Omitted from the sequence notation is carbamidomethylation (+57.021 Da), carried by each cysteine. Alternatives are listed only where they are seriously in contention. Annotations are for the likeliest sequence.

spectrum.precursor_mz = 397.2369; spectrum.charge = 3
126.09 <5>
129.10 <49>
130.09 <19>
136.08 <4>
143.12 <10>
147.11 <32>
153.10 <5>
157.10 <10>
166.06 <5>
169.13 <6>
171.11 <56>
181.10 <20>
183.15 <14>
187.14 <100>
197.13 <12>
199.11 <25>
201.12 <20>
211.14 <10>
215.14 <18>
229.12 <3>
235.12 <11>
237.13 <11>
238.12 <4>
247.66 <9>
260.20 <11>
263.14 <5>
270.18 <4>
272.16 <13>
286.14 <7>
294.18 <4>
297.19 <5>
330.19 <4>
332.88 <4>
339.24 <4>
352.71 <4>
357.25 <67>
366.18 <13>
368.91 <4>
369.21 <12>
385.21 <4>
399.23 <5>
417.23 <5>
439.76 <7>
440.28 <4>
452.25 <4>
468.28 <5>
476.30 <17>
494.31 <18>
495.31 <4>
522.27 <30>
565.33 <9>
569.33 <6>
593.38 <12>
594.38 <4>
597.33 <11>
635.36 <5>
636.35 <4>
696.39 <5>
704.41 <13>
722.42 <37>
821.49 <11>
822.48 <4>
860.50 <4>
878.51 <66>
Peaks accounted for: 129.10 y1-H2O, 130.09 y1-NH3, 147.11 y1, 157.10 int GV, 171.11 a2, 181.10 b2-H2O, 183.15 int PL-CO, 187.14 int TL-CO, 197.13 int TL-H2O, 199.11 b2, 201.12 int VE-CO, 211.14 int PL, 215.14 int TL, 229.12 int VE, 235.12 int HP, 237.13 int VH, 247.66 y4++, 260.20 y2, 270.18 int LGV, 272.16 int TLG, 286.14 int GVE, 294.18 b3-H2O, 297.19 y5++, 339.24 y3-H2O, 352.71 y6-H2O++, 357.25 y3, 366.18 int EVH, 369.21 b4, 385.21 int GVEV, 399.23 int LGVE, 417.23 b8++, 439.76 y8++, 468.28 b5, 476.30 y4-H2O, 494.31 y4, 569.33 a6, 593.38 y5, 597.33 b6, 696.39 b7, 704.41 y6-H2O, 722.42 y6, 821.49 y7, 860.50 y8-H2O, 878.51 y8
ID: PTLGVEVHPLK
Posterior probability: 99%
Formula: C55H92N14O15; Monoisotopic mass: 1188.6867 Da; Specificity: one end was not made by the enzyme

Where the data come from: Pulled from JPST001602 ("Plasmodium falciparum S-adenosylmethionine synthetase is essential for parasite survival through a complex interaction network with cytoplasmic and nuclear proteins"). Recorded for this sample: organism: Plasmodium falciparum; strain: NF54; extract: streptavidin pull-down of biotinylated proteins; method: nanoLC-MS/MS Orbitrap Exploris 480 DDA positive mode. The protease used was trypsin. MS/MS fragmentation: HCD.